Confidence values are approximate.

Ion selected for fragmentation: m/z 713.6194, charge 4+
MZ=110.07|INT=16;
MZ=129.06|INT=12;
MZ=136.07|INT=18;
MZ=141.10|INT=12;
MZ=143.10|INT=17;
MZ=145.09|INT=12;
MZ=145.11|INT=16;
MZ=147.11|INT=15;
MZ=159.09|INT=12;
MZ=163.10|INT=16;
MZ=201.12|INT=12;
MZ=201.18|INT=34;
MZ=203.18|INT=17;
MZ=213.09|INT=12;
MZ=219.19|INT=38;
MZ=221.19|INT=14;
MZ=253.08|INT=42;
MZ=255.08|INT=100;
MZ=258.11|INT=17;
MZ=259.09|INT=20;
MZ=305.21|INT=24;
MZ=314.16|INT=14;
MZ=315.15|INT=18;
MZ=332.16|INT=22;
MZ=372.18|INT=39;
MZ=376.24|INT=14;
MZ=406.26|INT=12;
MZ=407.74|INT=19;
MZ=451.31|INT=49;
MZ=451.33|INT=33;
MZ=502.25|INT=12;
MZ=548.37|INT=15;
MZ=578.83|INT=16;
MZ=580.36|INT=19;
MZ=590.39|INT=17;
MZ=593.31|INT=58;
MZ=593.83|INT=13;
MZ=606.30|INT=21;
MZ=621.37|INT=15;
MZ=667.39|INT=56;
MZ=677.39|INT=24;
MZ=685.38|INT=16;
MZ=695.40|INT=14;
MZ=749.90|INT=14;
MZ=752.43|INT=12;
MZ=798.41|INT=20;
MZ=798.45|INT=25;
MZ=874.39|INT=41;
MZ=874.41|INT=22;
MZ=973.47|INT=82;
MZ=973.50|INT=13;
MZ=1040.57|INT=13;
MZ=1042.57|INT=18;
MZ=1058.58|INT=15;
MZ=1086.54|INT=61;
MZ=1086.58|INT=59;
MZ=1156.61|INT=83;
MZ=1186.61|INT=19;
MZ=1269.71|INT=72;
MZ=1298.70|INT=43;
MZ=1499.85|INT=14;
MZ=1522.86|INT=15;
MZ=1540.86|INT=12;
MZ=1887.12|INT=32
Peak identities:
973.47  b6
1086.54  b7
593.31  b8(2+)
667.39  y3
451.31  y1
1298.70  b9
372.18  b4(2+)
305.21  cleaved tag
874.41  b5
332.16  int(LMS)
606.30  b3
798.41  y4
580.36  y2
258.11  int(AEG)
685.38  b10(2+)
110.07  Imm-H
749.90  b11(2+)
1040.57  y6
406.26  a1
Proposed peptides:
#1 [iTRAQ8plex]-EN[Deamidated]GHMVIVIAEGAGQELMSEK[iTRAQ8plex] - fairly confident, 95%
Mods: an iTRAQ 8-plex tag on the N-terminus, deamidation on N2 and an iTRAQ 8-plex tag on K21 | Calculated monoisotopic mass: 2850.4717 Da | Matched intensity: 36% | Bond coverage: 14 of 20 | From protein: ATP-dependent 6-phosphofructokinase (PFK, A0A445D399) | Taxon: Arachis hypogaea | Precursor neutral mass: 2850.448 Da | Order taken from the database: E1-G3, G12-Q15, E16-L17

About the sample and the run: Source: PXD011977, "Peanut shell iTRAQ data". The origin of the sample is Arachis hypogaea. Sample details: run type: fraction series; material: shell; extract: high-pH reversed-phase peptide fraction; itraq channels: mixed treatment conditions. The proteins were cleaved with trypsin. Spectrometer: TripleTOF 5600.